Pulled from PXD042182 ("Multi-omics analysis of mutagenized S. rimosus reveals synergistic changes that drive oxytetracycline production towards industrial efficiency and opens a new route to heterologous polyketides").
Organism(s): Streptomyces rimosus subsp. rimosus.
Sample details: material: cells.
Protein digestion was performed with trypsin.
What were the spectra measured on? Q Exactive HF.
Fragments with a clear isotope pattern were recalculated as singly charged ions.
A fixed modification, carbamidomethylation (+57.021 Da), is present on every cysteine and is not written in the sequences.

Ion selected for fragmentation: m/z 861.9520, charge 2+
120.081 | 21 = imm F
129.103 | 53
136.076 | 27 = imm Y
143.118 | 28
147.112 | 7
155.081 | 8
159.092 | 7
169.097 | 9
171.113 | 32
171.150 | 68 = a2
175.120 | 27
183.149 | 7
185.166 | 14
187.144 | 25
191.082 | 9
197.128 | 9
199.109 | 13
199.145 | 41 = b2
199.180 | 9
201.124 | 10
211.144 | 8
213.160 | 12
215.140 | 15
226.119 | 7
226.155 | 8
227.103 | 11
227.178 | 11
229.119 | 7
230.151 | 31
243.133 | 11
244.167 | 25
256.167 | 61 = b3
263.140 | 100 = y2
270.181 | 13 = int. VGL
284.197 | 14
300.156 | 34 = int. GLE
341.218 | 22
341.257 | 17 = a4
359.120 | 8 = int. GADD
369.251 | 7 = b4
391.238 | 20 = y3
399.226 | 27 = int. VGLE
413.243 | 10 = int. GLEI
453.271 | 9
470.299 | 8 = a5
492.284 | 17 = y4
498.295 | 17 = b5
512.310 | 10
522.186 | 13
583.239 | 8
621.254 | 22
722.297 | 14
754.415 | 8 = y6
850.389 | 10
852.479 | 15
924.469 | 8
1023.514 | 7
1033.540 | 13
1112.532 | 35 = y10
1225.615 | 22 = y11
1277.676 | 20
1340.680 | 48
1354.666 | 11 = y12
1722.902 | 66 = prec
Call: VVGLEIGADDYVTKPF 0.99
PTMs: none | Elemental formula: C80H123N17O25 | Monoisotopic mass: 1721.8876 Da | Explained intensity: 50% | Bond coverage: 9 of 15 | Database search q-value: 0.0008 | Source protein: Sensory transduction protein RegX3 (regX1, A0ABY3Z1A2) | Protein's organism: Streptomyces rimosus | Observed mass: 1721.889 Da | Peptide ends: one end was not made by the enzyme | Residues the ladder does not order: G7-D10, Y11-V12, P15-F16